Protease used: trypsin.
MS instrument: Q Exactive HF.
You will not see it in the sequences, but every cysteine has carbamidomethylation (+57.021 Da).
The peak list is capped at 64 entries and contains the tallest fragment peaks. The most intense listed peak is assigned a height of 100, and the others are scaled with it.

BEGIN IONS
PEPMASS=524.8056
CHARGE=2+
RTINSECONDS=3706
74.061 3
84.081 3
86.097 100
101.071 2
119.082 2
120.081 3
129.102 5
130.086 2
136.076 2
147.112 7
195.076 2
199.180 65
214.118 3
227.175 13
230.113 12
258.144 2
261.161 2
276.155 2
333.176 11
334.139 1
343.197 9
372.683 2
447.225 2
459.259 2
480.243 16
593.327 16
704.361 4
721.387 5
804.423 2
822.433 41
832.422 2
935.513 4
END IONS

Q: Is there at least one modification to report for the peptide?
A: None to report.

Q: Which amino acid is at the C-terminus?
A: K (lysine).

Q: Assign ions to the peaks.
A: 86.10 -> Imm-L/I; 199.18 -> a2; 822.43 -> y7; 593.33 -> y5; 480.24 -> y4; 227.18 -> b2; 230.11 -> int(TQ); 333.18 -> y3; 343.20 -> int(ITQ); 147.11 -> y1; 129.10 -> y1-18; 721.39 -> y6; 704.36 -> y6-17; 935.51 -> y8; 120.08 -> Imm-F; 84.08 -> Imm-K-17; 74.06 -> Imm-T; 130.09 -> y1-17; 447.23 -> int(LFGE); 459.26 -> y8-18^2; 276.16 -> y2; 258.14 -> y2-18; 261.16 -> int(LF); 804.42 -> y7-18; 101.07 -> Imm-Q; 334.14 -> int(FGE)

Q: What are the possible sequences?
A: LITQLFGEK
Certainty: 0.99

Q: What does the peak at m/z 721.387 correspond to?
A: m/z 721.387 = y6; the last 6 residues (QLFGEK), charge 1+.

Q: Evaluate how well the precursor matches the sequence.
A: We calculate m/z 524.8055, so the error is +0.2 ppm.

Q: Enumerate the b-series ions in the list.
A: b2.